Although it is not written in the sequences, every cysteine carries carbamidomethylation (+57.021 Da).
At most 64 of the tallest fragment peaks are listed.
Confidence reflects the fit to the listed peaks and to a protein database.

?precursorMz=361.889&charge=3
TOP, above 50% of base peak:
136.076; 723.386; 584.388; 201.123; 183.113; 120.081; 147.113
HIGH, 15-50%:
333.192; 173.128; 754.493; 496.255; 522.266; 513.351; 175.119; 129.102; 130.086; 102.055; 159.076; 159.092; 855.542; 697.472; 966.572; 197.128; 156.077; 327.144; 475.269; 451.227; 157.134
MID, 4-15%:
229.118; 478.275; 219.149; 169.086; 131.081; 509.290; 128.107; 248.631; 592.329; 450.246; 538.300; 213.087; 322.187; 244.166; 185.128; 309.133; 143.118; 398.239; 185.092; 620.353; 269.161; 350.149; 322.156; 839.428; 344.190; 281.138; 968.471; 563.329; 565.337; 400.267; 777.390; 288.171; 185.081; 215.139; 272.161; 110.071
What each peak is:
mz,ion
102.055,immonium E
129.102,y1-H2O
130.086,y1-NH3
147.113,y1
201.123,a2
229.118,b2
244.166,y2
272.161,int TGL
400.267,y3
513.351,y4
584.388,y5
697.472,y6
754.493,y7
855.542,y8
966.572,y9-H2O
Peptide matches: {"VETGLALRPK": "99%"}
PTMs: none
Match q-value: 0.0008
Order not shown by the fragments: V1-E2

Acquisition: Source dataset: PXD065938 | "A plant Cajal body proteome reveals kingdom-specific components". The material is from Nicotiana benthamiana. The study isolates plant Cajal bodies from Nicotiana benthamiana leaves by fluorescence-activated nuclei and particle sorting of coilin-GFP-labelled particles and profiles them by label-free proteomics against nuclear input and negative-control samples. TurboID proximity labelling with Cajal body proteins as baits, against free TurboID, complements the isolated proteome. The deposited runs are search-engine peak list partitions, each pooling spectra from all samples of one experiment. Sample details: material: leaf nuclear fractions and isolated Cajal bodies; extract: fluorescence-activated sorted nuclei and particles, crosslink reversed; method: label-free, Orbitrap Exploris 480, top20 HCD; pooled peak list. Digestion: trypsin. The peak lists were processed by MaxQuant, which moves fragments of known charge to their 1+ m/z.